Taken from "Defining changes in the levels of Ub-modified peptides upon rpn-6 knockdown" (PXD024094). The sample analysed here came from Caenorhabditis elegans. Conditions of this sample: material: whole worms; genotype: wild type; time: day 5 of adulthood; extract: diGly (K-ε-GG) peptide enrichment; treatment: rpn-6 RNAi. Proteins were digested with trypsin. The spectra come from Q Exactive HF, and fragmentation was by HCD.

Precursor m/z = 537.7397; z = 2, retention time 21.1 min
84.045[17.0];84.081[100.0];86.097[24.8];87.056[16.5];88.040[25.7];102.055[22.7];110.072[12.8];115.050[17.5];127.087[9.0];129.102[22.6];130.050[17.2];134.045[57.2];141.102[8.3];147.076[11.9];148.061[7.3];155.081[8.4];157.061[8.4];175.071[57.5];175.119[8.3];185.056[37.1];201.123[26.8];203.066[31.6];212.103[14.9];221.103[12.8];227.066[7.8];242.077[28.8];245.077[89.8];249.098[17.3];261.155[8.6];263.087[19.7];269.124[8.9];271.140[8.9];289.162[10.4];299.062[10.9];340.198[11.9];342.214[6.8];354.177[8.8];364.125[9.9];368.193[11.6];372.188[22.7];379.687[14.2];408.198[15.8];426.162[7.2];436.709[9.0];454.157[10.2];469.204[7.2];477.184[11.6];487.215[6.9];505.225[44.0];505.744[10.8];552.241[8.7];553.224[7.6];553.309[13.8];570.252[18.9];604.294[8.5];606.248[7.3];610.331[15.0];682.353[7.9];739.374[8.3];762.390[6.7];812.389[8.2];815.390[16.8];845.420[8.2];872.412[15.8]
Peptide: DSGPNVK[GG]ED
Est. probability: 99%
Formula: C42H67N13O20
Taxon: Caenorhabditis elegans
Observed mass: 1073.465 Da
Order taken from the database: D1-S2, P4-N5
Fragment ions: imm E-H2O 84.05 | imm N 87.06 | a1 88.04 | imm E 102.06 | internal GP-CO 127.09 | y1 134.05 | internal GP 155.08 | a2 175.07 | b2-H2O 185.06 | b2 203.07 | internal PN 212.10 | b3-H2O 242.08 | y2-H2O 245.08 | y2 263.09 | internal GPN 269.12 | internal VK[GG] 342.21 | internal K[GG]E-H2O 354.18 | internal GPNV 368.19 | internal K[GG]E 372.19 | y6^2+ 408.20 | y7^2+ 436.71 | b5-NH3 454.16 | y3-H2O 487.22 | y3 505.23 | b6-H2O 552.24 | b6-NH3 553.22 | internal PNVK[GG] 553.31 | b6 570.25 | y4 604.29 | internal PNVK[GG]E 682.35 | b7 812.39 | y6 815.39 | y7 872.41